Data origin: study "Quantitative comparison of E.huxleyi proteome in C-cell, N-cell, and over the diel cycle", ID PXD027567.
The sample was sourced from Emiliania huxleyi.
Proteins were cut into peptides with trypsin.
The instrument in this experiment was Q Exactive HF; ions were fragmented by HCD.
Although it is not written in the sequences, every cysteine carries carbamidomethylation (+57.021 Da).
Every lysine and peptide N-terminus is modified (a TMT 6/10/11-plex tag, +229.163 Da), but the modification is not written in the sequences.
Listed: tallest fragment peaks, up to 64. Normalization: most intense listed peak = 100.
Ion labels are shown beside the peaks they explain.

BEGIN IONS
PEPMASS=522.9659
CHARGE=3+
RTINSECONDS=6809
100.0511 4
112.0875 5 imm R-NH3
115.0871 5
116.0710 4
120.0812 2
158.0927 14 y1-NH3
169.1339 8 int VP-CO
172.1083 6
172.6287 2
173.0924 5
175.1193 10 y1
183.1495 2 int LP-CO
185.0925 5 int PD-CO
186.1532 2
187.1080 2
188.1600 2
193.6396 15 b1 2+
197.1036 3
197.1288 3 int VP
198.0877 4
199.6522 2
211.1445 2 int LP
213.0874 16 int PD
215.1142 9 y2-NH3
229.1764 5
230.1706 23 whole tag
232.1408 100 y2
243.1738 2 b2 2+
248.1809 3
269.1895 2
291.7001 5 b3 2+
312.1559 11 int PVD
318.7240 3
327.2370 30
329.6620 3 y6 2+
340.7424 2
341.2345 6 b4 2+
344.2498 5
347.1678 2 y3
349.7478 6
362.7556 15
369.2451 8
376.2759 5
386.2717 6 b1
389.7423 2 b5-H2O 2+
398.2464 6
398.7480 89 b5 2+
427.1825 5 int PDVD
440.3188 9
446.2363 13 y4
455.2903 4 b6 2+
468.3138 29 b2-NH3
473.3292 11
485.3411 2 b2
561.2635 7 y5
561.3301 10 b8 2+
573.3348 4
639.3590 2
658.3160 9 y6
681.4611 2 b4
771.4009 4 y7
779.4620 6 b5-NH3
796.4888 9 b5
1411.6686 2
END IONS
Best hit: RVPVDLPDVDGR
Probability: 99%
PTMs: only the fixed ones
Formula: C65[13C]4H116N19[15N]O21
Precursor error: +1.9 ppm
Matched intensity: 73%
Backbone bonds with an ion: 11 of 11
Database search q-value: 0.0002
Source protein: ATP-dependent metalloprotease FtsH (EMIHUDRAFT_416950, R1BCR3)